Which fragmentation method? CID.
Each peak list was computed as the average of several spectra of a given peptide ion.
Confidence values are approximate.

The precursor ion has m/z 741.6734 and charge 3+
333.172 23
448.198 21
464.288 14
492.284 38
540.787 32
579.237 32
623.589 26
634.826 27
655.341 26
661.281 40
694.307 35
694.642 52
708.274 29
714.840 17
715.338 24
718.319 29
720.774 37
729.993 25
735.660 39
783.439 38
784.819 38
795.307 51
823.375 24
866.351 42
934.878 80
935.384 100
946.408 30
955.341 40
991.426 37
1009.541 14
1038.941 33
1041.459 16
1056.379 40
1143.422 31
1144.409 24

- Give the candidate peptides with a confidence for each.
  AAVIHYKPEASTC[+57.0215]SEMDADK
Reliability: 0.99

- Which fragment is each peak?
  333.172 -> y(3), 448.198 -> y(4), 579.237 -> y(5), 708.274 -> y(6), 795.307 -> y(7), 955.341 -> y(8), 1056.379 -> y(9), 1143.422 -> y(10), 720.774 -> y(13)^2+, 784.819 -> y(14)^2+, 866.351 -> y(15)^2+, 934.878 -> y(16)^2+, 991.426 -> y(17)^2+, 661.281 -> y(17)^3+, 694.307 -> y(18)^3+, 492.284 -> b(5), 655.341 -> b(6), 783.439 -> b(7), 1009.541 -> b(9), 540.787 -> b(10)^2+, 634.826 -> b(12)^2+, 714.840 -> b(13)^2+, 1038.941 -> b(19)^2+, 464.288 -> a(5), 735.660 -> precursor-H2O^3+, 694.642 -> y(18)^3+ isotope, 715.338 -> b(13)^2+ isotope, 935.384 -> y(16)^2+ isotope, 1144.409 -> y(10) isotope